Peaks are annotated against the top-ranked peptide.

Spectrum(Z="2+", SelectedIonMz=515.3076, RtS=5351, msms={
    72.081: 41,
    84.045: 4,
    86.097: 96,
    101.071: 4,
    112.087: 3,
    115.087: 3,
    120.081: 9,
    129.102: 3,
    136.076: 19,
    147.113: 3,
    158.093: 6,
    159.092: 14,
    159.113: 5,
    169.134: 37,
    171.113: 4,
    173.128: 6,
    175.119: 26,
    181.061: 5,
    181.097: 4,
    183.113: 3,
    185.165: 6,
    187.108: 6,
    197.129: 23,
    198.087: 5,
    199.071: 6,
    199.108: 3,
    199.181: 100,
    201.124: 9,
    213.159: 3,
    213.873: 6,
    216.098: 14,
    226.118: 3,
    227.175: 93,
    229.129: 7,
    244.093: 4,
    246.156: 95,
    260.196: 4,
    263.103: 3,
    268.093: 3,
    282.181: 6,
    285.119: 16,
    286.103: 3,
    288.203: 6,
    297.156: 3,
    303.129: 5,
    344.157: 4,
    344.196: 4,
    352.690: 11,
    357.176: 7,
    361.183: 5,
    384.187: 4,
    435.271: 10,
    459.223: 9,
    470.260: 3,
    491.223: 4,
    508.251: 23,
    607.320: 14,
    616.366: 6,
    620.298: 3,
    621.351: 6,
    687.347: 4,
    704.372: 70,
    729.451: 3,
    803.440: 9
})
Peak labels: {"immonium V": 72.081, "immonium L/I": 86.097, "immonium R-NH3": 112.087, "immonium F": 120.081, "y1-NH3": 158.093, "int VP-CO": 169.134, "y1": 175.119, "int LV-CO": 185.165, "int VP": 197.129, "a2": 199.181, "int LV": 213.159, "b2": 227.175, "y2-NH3": 229.129, "y2": 246.156, "int FD": 263.103, "y3-NH3": 344.157, "int PVF": 344.196, "y6++": 352.690, "y3": 361.183, "int PVFD": 459.223, "y4-NH3": 491.223, "y4": 508.251, "y5": 607.320, "y6-NH3": 687.347, "y6": 704.372, "y7": 803.440}
Suggested sequence: LLVPVFDAR
Probability correct: 0.99
PTMs: none | Formula: C49H80N12O12 | Calculated mass: 1028.6019 Da | Intensity explained: 76% | Backbone bonds with an ion: 7 of 8

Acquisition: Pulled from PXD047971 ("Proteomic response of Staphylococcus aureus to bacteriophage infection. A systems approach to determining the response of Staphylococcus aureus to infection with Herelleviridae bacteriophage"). Sample species: Staphylococcus aureus. Recorded for this sample: strain: SA191REV (sequence type 239); material: cells; medium: LB. The protease here was trypsin. Instrument: Q Exactive HF.